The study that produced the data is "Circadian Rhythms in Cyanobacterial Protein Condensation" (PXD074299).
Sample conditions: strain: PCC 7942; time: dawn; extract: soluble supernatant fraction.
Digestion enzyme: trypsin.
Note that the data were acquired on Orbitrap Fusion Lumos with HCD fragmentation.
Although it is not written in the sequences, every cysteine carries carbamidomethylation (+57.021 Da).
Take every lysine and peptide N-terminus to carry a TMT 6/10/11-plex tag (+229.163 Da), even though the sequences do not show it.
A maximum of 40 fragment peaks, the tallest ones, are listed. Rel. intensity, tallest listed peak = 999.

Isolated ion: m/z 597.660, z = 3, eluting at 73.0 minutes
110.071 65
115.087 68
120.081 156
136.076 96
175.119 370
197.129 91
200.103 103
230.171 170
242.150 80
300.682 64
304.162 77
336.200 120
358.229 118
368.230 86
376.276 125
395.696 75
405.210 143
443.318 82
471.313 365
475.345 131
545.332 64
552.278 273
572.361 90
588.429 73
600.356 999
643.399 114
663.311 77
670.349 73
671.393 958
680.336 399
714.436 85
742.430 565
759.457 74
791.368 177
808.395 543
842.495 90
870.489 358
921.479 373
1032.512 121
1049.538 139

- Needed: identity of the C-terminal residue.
  Arginine, written R.

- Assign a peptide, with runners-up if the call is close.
  AGLEAAQLQQFTER
Probability correct: 99%

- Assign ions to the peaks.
  b4 (600.356), b5 (671.393), b6 (742.430), y6 (808.395), y5 (680.336), y7 (921.479), y1 (175.119), b3 (471.313), b7 (870.489), y4 (552.278), y6-NH3 (791.368), intact tag (230.171), F immonium (120.081), y3 (405.210), y8 (1049.538), y8-NH3 (1032.512), b2 (358.229), a5 (643.399), AQ internal (200.103), a4 (572.361), a7 (842.495), a6 (714.436), a3 (443.318), QL internal (242.150), y2 (304.162), y5-NH3 (663.311), y6-H2O 2+ (395.696)

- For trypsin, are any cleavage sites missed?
  No, none.

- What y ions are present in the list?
  y1, y2, y3, y4, y5, y6, y7 and y8.